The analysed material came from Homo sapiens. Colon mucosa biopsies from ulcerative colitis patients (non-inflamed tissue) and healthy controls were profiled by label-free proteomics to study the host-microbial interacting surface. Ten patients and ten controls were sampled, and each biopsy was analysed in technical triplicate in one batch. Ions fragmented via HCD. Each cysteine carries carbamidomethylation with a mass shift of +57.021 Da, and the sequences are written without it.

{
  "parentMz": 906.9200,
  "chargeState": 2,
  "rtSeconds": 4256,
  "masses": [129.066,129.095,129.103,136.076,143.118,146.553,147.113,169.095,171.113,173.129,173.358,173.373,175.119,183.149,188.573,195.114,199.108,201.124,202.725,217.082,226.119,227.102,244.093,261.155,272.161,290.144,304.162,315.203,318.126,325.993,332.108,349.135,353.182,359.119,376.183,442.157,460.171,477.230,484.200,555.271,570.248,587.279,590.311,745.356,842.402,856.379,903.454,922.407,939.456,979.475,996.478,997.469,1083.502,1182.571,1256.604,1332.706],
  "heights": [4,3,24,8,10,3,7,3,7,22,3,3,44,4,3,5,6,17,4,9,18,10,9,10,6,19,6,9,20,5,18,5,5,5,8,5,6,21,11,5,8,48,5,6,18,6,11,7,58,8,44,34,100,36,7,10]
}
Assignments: 175.119: y1 +R, 290.144: y2 +D, 587.279: y5 +PAE, 745.356: y7 +SA, 842.402: y8 +P, 939.456: y9 +P, 996.478: y10 +G, 1083.502: y11 +S, 1182.571: y12 +V, 171.113: b2 +GL, 272.161: b3 +T, 570.248: y5-NH3, 484.200: b5-H2O, 856.379: b9-NH3, 143.118: a2, 169.095: internal-AP, 195.114: internal-PP, 217.082: internal-TD, 244.093: internal-DQ, 332.108: internal-TDD, 353.182: internal-PPSA, 359.119: internal-DDQ, 460.171: internal-TDDQ
Best match: GLTDDQVSGPPSAPAEDR with an M+1 precursor
ID confidence: toss-up, 60%
Not ruled out: GLTDDQ(deam)VSGPPSAPAEDR [long shot, 30%]
The 1 Da shift has two readings: isotope or deamidation.
Protein match: Protein TFG (TFG, Q92734) | Protein positions: 186-203 | Observed mass: 1811.825 Da (M+1 peak)